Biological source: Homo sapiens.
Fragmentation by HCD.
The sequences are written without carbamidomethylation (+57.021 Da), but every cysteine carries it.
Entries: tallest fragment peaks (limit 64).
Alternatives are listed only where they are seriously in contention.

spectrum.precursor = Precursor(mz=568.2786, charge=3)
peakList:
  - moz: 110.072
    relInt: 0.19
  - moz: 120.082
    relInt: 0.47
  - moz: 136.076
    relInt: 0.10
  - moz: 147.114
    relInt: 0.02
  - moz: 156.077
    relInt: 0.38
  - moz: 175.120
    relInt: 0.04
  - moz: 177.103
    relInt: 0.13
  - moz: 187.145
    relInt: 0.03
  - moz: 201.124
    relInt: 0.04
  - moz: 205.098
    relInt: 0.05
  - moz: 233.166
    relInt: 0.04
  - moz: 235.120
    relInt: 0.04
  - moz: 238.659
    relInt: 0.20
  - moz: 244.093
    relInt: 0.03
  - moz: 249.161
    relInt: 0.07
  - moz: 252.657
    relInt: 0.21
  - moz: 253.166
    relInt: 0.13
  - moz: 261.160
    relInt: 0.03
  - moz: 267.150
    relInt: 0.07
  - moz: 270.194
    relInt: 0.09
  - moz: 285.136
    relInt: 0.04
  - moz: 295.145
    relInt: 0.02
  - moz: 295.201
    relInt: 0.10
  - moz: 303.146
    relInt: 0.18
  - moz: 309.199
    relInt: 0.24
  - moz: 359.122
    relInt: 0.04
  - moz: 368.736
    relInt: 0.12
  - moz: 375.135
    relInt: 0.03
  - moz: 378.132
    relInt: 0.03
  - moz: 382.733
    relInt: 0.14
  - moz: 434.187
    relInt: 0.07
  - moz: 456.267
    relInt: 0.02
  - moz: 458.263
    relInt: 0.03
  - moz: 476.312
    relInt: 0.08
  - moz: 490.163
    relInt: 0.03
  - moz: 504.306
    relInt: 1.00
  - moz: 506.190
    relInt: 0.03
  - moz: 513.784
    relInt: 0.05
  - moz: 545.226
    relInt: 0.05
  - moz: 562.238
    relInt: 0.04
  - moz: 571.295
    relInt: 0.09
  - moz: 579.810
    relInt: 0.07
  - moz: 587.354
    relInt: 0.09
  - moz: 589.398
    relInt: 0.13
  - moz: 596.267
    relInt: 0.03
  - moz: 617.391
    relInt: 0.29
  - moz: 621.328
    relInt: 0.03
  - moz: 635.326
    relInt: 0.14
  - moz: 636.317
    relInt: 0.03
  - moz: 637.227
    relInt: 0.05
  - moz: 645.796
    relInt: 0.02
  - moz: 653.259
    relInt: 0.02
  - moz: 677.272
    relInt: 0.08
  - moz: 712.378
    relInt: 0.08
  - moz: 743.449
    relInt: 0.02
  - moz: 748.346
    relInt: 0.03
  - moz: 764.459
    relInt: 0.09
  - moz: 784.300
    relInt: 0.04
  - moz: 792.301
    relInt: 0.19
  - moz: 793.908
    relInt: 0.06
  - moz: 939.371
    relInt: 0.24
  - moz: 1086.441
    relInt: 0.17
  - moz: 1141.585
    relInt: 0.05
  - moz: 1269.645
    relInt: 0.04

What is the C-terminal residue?
The residue is histidine (H).

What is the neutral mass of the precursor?
It comes to 1701.814 Da, via (m/z − 1.00728) × 3.

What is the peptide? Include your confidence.
IRPHIFFDDQMFH
Match confidence: 99%

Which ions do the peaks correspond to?
imm. H = 110.072, imm. F = 120.082, y1 = 156.077, b3-18^2 = 175.120, internal IF-28 = 233.166, internal PH = 235.120, internal DQ = 244.093, b4^2 = 252.657, b2-17 = 253.166, internal IF = 261.160, internal FF-28 = 267.150, b2 = 270.194, y2-18 = 285.136, internal FF = 295.145, y2 = 303.146, b5^2 = 309.199, internal DDQ = 359.122, internal DQM = 375.135, internal FDD = 378.132, b6^2 = 382.733, y3 = 434.187, b7^2 = 456.267, a4 = 476.312, internal DDQM = 490.163, b4 = 504.306, internal FDDQ = 506.190, b8^2 = 513.784, b9^2 = 571.295, a5 = 589.398, b5 = 617.391, b10^2 = 635.326, y5 = 677.272, b6 = 764.459, y6 = 792.301, y7 = 939.371, y8 = 1086.441, b9 = 1141.585, b10 = 1269.645

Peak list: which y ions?
y1, y2, y3, y5, y6, y7 and y8.